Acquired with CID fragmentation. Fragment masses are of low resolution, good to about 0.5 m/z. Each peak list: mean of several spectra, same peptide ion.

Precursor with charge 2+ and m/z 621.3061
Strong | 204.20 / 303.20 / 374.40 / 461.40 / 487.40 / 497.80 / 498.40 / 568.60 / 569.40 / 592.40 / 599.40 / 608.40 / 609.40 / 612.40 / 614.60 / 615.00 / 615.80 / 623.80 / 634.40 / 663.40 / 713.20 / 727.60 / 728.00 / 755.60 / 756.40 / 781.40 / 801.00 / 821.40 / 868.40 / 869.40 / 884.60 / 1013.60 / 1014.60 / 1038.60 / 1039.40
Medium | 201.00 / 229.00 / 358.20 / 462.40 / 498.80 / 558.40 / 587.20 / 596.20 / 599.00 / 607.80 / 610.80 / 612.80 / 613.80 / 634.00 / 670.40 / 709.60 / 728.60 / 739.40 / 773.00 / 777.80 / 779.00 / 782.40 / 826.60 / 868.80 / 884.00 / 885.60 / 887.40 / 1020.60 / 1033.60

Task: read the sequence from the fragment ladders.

The precursor, m/z 621.3061 with charge state 2+, has neutral mass 1240.598 Da.

Here is the y series, read from the C-terminus and starting from water plus a proton (19.018):
y2 204.20: +185.18 = a gap consistent with A + N, or G + K/Q
y3 303.20: +99.00 = V
y4 374.40: +71.20 = A
y5 461.40: +87.00 = S
y6 608.40: +147.00 = F
y7 755.60: +147.20 = F
y8 884.60: +129.00 = E
y9 1013.60: +129.00 = E
From the final y ion to the whole peptide (MH+): 228.00 = a gap consistent with D + L/I, or E + V, or M + P, or N + N

b ladder (N-terminus first), start = proton (1.007):
b? 358.20: +357.19 = a gap (residues unknown)
b? 487.40: +129.20 = E
b? 634.40: +147.00 = F
b? 781.40: +147.00 = F
b? 868.40: +87.00 = S
b? 1038.60: +170.20 = a gap consistent with A + V, or G + L/I
What remains between the final b ion and the whole peptide (MH+, less water)? 184.99 = a gap consistent with A + N, or G + K/Q

What the steps support is [228.00]EEFFSAV[185.18]; they leave the rest open.

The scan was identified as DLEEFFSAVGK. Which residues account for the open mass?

228.00 Da is DL, whose residues add up to 228.111.
185.18 Da is GK, whose residues add up to 185.116.
Peptide mass: 1240.598 Da (calculated).

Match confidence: very strong
Annotation: 1038.60 = b9+; 461.40 = y5+; 608.40 = y6+; 755.60 = y7+; 612.40 = parent-H2O++; 884.60 = y8+; 204.20 = y2+; 1013.60 = y9+; 634.40 = b5+; 781.40 = b6+; 868.40 = b7+; 1039.40 = b9+ isotope; 303.20 = y3+; 487.40 = b4+; 374.40 = y4+; 609.40 = y6+ isotope; 1020.60 = b9-H2O+; 358.20 = b3+; 885.60 = y8+ isotope; 462.40 = y5+ isotope